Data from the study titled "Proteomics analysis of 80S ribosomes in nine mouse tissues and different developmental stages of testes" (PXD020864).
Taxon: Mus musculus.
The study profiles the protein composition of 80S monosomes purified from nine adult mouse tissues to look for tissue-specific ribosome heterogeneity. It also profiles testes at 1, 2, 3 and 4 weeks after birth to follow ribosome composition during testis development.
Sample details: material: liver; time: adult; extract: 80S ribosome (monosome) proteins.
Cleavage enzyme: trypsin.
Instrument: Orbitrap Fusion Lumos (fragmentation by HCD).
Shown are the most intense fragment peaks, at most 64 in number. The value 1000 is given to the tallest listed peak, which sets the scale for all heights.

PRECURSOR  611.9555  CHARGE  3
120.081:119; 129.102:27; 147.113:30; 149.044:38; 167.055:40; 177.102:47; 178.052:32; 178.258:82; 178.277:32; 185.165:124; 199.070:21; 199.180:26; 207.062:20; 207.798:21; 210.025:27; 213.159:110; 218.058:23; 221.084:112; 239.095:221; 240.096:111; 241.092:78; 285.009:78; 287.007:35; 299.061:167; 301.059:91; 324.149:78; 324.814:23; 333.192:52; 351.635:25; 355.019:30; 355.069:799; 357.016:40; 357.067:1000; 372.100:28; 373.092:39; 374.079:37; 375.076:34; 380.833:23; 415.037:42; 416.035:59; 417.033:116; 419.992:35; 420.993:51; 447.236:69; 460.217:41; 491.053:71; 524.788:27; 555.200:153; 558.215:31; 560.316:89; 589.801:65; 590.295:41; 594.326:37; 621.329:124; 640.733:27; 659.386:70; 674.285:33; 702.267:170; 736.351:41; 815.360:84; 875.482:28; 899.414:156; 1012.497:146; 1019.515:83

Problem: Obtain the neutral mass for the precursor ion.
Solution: Take the m/z, subtract 1.00728, multiply what remains by 3, and you get 1832.845 Da.

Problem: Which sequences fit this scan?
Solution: HC(+57.02)QEFLGSSEVINWK (confidence 0.99)

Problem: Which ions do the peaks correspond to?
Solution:
m/z 702.267: b5
m/z 555.200: b4
m/z 120.081: imm(F)
m/z 560.316: y4
m/z 815.360: b6
m/z 1019.515: y9
m/z 659.386: y5
m/z 447.236: y3
m/z 333.192: y2
m/z 147.113: y1
m/z 129.102: y1-H2O
m/z 351.635: b5++
Apparently also in the isolation window: VLLYDPDYVK, charge 2, m/z 612.83; its peaks: b2 213.159, y5 621.329, y6 736.351, y7 899.414, y8 1012.497